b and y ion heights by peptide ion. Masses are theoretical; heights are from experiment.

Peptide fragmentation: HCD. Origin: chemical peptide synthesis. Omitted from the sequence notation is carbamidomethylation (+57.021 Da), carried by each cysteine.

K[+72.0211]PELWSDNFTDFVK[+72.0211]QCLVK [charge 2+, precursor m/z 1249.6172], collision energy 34
147.113 23 y1
246.181 19 y2
298.176 57 b2
427.219 100 b3
540.303 35 b4
726.382 15 b5

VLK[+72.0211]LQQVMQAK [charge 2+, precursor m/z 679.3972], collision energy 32
147.113 43 y1
213.160 43 b2
218.150 33 y2
346.208 20 y3
413.276 82 b3
441.276 1 b7^2
477.249 44 y4
526.360 3 b4
573.321 25 y9^2
576.317 20 y5
629.863 2 y10^2
704.376 47 y6
782.477 2 b6
832.435 61 y7
881.545 4 b7
945.519 100 y8
1145.635 47 y9
1258.719 2 y10

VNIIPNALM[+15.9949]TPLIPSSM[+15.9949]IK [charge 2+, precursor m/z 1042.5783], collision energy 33
147.113 6 y1
214.119 100 b2
327.203 57 b3
440.287 5 b4
494.264 3 y4
581.296 2 y5
678.349 52 y6
791.433 10 y7
822.939 5 y15^2
835.504 2 b8
904.517 3 y8
1001.570 23 y9
1102.618 9 y10
1249.653 6 y11
1644.870 10 y15

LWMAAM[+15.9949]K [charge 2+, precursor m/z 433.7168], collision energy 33
147.113 100 y1
294.148 36 y2
300.171 27 b2
365.185 19 y3
436.222 18 y4
567.263 67 y5
753.342 18 y6

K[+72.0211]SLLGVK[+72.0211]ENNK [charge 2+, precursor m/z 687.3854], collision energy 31
147.113 33 y1
261.156 18 y2
286.176 11 b5^2
288.155 62 b2
375.199 14 y3
401.239 86 b3
430.727 3 y7^2
487.269 1 y8^2
504.241 19 y4
514.324 10 b4
543.811 7 y9^2
557.311 8 b9^2
704.357 55 y5
803.426 22 y6
860.447 100 y7
973.531 59 y8
1086.615 31 y9
1173.647 24 y10

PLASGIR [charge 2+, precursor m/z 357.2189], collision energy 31
175.119 20 y1
211.144 24 b2
282.181 9 b3
288.203 1 y2
345.224 3 y3
369.213 1 b4
426.235 1 b5
432.257 18 y4
503.294 100 y5
616.378 54 y6

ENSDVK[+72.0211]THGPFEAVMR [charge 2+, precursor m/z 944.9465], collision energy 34
175.119 21 y1
244.093 8 b2
306.159 10 y2
331.125 3 b3
405.228 4 y3
446.152 18 b4
476.265 21 y4
522.258 12 y9^2
545.220 11 b5
572.782 2 y10^2
605.308 5 y5
672.840 12 y11^2
722.374 12 y12^2
752.376 3 y6
823.404 5 y14^2
849.429 33 y7
906.450 100 y8
983.443 5 b8
1040.464 6 b9
1043.509 64 y9
1144.557 66 y10
1344.673 37 y11
1413.628 4 b12
1443.741 7 y12

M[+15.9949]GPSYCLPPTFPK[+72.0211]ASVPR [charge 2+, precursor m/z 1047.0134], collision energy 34
175.119 18 y1
272.172 19 y2
302.117 2 b3
389.149 3 b4
458.272 2 y4
529.309 2 y5
552.212 3 b5
634.854 6 y11^2
826.478 11 y7
973.547 4 y8
1171.647 12 y10
1268.700 100 y11
1381.784 10 y12

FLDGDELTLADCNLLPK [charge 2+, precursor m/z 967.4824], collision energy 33
147.113 46 y1
244.166 100 y2
261.160 23 b2
357.250 20 y3
376.187 16 b3
744.407 11 y6
891.409 10 b8
930.471 30 y8
1043.555 14 y9
1144.603 22 y10
1558.778 13 y14

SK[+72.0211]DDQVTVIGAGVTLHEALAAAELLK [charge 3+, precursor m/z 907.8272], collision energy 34
147.113 31 y1
187.144 6 y3^2
260.197 34 y2
288.155 100 b2
373.172 4 b6^2
373.281 26 y3
403.182 57 b3
502.324 12 y4
518.209 29 b4
573.361 16 y5
583.332 18 y11^2
639.874 3 y12^2
644.398 21 y6
646.268 23 b5
690.398 10 y13^2
715.435 22 y7
722.370 2 b14^2
739.932 4 y14^2
745.336 17 b6
768.443 14 y15^2
803.962 10 y16^2
828.519 13 y8
832.473 51 y17^2
846.384 7 b7
889.015 49 y18^2
899.556 34 y9
938.549 11 y19^2
945.452 5 b8
989.073 43 y20^2
1028.599 39 y10
1038.607 14 y21^2
1165.658 58 y11
1217.663 6 y24^2
1278.742 22 y12
1379.789 37 y13
1478.858 8 y14
1535.879 23 y15
1606.916 12 y16
1663.938 46 y17
1777.022 15 y18
1876.090 3 y19
1977.138 3 y20

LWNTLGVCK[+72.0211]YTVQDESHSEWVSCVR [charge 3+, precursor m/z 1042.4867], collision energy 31
175.119 29 y1
274.187 4 y2
300.171 100 b2
403.703 4 y6^2
414.214 33 b3
511.740 1 y8^2
515.261 47 b4
628.345 21 b5
685.367 5 b6
784.435 2 b7
809.849 16 y13^2
1052.494 1 b17^2
1249.557 4 y20^2
1413.645 20 y23^2
1506.684 1 y24^2

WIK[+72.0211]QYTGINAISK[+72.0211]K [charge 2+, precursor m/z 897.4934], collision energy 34
147.113 39 y1
300.171 25 b2
347.229 45 y2
434.261 100 y3
500.287 57 b3
547.345 24 y4
618.382 29 y5
624.325 11 b10^2
628.345 11 b4
732.425 44 y6
791.409 10 b5
845.509 13 y7
902.531 47 y8
1003.578 83 y9
1166.642 100 y10
1294.700 45 y11
1494.816 36 y12